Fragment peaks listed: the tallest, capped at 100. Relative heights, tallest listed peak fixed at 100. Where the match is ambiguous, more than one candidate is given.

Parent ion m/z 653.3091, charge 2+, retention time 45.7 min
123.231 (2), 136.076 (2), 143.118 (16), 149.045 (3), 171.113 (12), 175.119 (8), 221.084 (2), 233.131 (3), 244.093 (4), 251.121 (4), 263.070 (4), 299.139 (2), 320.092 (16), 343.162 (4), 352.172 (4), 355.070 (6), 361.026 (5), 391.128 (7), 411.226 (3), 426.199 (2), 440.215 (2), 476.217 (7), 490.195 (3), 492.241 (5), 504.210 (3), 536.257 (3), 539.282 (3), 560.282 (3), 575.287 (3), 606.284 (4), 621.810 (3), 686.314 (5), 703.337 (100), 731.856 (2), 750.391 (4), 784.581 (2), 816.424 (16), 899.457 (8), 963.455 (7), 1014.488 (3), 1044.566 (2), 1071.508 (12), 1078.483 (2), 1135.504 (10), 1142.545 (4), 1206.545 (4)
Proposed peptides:
  VAGDM[Oxidation]LPNSTER [0.99]
Modified residues: oxidation on M5; Explained intensity: 80%; Bonds covered: 9 of 11; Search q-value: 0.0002; Cleavage: one end was not made by the enzyme; Residues the ladder does not order: S9-E11
Peak labels: 143.118 is a2; 171.113 is b2; 175.119 is y1; 244.093 is int. AGD; 263.070 is int. DM[Oxidation]; 320.092 is int. GDM[Oxidation]; 343.162 is b4; 352.172 is y6++; 391.128 is int. AGDM[Oxidation]; 426.199 is b5-CH4SO; 490.195 is b5; 492.241 is y4; 539.282 is b6-CH4SO; 606.284 is y5; 686.314 is y6-NH3; 703.337 is y6; 816.424 is y7; 899.457 is y8-CH4SO; 963.455 is y8; 1014.488 is y9-CH4SO; 1071.508 is y10-CH4SO; 1078.483 is y9; 1135.504 is y10; 1142.545 is y11-CH4SO; 1206.545 is y11

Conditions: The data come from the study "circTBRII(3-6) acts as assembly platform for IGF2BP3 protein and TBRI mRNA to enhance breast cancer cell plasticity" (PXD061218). The sample material stems from Homo sapiens. Sample conditions: strain: MDA-MB-231; material: cell lysate; extract: RNA pull-down with biotinylated antisense probe, on-bead tryptic digest. Proteins were cut into peptides with trypsin. Instrument = Orbitrap Exploris 480; fragmentation = HCD.